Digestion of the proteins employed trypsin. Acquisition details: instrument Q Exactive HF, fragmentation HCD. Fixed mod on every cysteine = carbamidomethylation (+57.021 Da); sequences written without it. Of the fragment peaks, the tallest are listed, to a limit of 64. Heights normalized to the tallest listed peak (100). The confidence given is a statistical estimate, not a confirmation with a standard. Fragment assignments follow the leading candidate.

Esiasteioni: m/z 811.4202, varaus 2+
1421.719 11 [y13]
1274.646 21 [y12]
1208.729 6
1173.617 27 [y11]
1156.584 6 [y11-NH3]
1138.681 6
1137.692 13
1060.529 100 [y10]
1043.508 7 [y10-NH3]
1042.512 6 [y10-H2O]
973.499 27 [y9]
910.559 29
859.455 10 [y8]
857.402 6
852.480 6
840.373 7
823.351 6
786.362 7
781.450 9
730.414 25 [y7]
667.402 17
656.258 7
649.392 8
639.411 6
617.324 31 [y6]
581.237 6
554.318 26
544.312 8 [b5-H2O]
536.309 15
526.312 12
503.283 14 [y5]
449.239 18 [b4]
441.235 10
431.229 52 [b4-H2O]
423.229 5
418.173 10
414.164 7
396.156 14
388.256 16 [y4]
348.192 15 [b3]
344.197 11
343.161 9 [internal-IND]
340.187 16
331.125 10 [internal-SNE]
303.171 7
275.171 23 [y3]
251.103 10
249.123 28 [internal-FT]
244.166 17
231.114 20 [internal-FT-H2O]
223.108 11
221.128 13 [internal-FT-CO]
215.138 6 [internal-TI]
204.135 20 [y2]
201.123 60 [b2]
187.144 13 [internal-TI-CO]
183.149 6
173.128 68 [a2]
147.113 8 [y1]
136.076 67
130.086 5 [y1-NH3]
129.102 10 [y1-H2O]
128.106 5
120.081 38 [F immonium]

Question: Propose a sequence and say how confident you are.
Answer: SIFTISNEINDLAGK
How sure: 90%

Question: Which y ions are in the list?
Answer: y1, y2, y3, y4, y5, y6, y7, y8, y9, y10, y11, y12 and y13.

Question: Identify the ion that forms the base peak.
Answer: The ion y10 accounts for m/z 1060.529: the last 10 residues (SNEINDLAGK), charge 1+.

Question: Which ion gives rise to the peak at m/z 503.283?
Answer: The ion y5 accounts for m/z 503.283: the last 5 residues (DLAGK), charge 1+.